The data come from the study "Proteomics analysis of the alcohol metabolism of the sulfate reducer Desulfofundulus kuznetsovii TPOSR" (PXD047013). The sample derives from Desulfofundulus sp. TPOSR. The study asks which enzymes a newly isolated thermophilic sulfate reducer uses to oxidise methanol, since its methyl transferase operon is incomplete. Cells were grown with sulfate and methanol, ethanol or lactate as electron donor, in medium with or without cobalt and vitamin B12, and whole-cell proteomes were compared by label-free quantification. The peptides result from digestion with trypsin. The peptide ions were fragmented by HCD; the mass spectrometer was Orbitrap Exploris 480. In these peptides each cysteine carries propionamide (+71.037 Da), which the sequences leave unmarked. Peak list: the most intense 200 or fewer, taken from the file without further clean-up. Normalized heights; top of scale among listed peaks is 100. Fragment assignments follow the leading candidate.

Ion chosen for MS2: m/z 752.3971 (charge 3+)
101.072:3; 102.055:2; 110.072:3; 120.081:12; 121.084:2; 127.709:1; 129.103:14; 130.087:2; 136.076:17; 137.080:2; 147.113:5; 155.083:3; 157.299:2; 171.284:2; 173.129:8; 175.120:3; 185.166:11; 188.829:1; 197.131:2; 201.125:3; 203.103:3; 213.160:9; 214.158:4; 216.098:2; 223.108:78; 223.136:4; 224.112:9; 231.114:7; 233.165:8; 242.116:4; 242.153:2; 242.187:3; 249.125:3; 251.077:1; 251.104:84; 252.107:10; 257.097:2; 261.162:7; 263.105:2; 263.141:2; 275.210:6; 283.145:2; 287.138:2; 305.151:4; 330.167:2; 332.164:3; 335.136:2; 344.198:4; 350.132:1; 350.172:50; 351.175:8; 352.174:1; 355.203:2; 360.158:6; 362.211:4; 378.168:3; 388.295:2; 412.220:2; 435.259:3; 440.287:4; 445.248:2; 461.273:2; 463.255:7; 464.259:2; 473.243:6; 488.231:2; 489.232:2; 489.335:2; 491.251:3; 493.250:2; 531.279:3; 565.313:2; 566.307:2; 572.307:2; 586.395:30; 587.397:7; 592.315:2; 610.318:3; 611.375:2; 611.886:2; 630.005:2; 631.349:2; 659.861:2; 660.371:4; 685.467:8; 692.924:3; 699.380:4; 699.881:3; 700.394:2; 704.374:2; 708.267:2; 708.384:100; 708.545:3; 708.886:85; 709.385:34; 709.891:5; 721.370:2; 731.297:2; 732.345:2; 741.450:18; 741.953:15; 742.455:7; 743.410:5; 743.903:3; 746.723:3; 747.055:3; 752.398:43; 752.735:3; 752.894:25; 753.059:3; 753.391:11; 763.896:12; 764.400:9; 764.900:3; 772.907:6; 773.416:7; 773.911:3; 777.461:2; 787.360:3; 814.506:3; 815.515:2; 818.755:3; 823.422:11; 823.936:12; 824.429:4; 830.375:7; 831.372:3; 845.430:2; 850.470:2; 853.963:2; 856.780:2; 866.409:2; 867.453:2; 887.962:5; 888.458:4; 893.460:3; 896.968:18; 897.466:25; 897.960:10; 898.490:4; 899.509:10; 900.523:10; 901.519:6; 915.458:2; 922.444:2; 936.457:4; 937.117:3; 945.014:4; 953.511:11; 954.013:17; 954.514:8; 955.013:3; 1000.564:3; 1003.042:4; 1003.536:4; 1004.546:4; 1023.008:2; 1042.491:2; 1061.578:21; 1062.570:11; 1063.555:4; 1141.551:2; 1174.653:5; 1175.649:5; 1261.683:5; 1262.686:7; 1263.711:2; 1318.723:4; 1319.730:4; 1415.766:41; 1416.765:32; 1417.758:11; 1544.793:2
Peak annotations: none
Proposed peptide: none found
Precursor neutral mass: 2254.169 Da